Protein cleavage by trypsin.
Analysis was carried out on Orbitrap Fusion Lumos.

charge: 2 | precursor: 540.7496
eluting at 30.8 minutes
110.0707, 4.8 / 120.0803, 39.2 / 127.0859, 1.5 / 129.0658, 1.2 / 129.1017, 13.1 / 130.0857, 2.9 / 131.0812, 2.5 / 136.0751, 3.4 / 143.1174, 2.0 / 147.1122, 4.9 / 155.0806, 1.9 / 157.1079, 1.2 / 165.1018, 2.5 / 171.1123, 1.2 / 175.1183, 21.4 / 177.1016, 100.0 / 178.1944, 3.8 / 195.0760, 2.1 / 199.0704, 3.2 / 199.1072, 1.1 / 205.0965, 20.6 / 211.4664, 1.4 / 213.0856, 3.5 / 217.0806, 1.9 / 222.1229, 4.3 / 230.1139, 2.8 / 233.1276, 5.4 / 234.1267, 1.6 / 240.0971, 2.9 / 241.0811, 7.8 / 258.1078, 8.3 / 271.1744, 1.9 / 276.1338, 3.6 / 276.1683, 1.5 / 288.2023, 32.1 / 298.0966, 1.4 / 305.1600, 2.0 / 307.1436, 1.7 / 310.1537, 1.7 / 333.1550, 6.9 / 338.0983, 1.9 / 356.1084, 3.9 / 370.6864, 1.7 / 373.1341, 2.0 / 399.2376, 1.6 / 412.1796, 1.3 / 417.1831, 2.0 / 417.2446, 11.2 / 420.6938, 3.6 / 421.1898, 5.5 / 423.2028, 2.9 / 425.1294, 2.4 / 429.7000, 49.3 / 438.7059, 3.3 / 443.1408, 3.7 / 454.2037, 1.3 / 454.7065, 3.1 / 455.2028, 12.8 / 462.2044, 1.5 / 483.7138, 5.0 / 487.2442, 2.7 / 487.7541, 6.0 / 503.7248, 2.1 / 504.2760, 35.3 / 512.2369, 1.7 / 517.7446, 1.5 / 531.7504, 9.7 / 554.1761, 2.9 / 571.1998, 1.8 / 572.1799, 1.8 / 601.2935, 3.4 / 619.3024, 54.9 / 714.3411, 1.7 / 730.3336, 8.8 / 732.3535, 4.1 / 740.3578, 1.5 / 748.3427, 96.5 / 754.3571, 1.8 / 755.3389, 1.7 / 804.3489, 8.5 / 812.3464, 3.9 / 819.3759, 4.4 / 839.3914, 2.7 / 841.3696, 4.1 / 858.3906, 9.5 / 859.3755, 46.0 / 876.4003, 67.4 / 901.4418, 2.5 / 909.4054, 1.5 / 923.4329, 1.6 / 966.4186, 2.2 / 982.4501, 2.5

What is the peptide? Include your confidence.
GFQEDSEIR - very strong, 99%

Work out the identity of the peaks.
- immonium F, 120.08
- y1-H2O, 157.11
- y1, 175.12
- a2, 177.10
- internal SE-H2O, 199.07
- b2, 205.10
- internal SE, 217.08
- internal QE-CO, 230.11
- internal QE-H2O, 240.10
- internal QE, 258.11
- y2-NH3, 271.17
- internal FQ, 276.13
- y2, 288.20
- a3, 305.16
- y5^2, 310.15
- b3, 333.16
- internal QED, 373.13
- y3-H2O, 399.24
- y3, 417.24
- y7-H2O^2, 429.70
- y7^2, 438.71
- y4-NH3, 487.24
- y8-NH3^2, 503.72
- y4, 504.28
- y8^2, 512.24
- y5-H2O, 601.29
- y5, 619.30
- y6-H2O, 730.33
- y6, 748.34
- y7-H2O, 858.39
- y7-NH3, 859.38
- y7, 876.40